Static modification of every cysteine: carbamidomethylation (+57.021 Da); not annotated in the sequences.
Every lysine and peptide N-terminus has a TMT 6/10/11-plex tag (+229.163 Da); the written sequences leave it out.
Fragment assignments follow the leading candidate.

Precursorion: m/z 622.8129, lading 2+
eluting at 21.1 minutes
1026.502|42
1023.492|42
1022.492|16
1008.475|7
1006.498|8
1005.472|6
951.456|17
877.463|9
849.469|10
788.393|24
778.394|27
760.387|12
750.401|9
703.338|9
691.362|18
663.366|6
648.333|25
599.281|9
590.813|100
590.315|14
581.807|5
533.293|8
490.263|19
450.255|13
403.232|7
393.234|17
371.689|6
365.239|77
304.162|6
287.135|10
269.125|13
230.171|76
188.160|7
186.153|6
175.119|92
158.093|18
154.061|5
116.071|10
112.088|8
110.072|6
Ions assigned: y1 +R 175.119 | y2 +E 304.162 | y3 +V 403.232 | y4 +S 490.263 | y6 +GT 648.333 | b1 +Y 393.234 | b2 +G 450.255 | y1-NH3 158.093 | y2-NH3 287.135 | y8-CH4SO 788.393 | b3-CH4SO 533.293 | b4-CH4SO 590.315 | b5-CH4SO 691.362 | b6-CH4SO 778.394 | b7-CH4SO 877.463 | a1 365.239 | p-CH4SO^2+ 590.813 | immonium R-NH3 112.088 | tag ion 230.171
Proposed sequence: YGM[Oxidation]GTSVER
Certainty: confident
Could also be: n/a
Formula: C49[13C]4H86N13[15N]O18S
Cleavages seen: 7 of 8
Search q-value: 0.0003
Protein match: Pyruvate dehydrogenase E1 component subunit alpha, somatic form, mitochondrial (Pdha1, P35486)
Species: Mus musculus
Measured neutral mass: 1243.611 Da
Residues whose order the peaks leave open: G4-T5

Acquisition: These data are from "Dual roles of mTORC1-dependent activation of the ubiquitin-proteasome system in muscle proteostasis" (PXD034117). Sample species: Mus musculus. Recorded for this sample: material: skeletal muscle. The digesting enzyme was trypsin. Mass spectrometer: Q Exactive HF.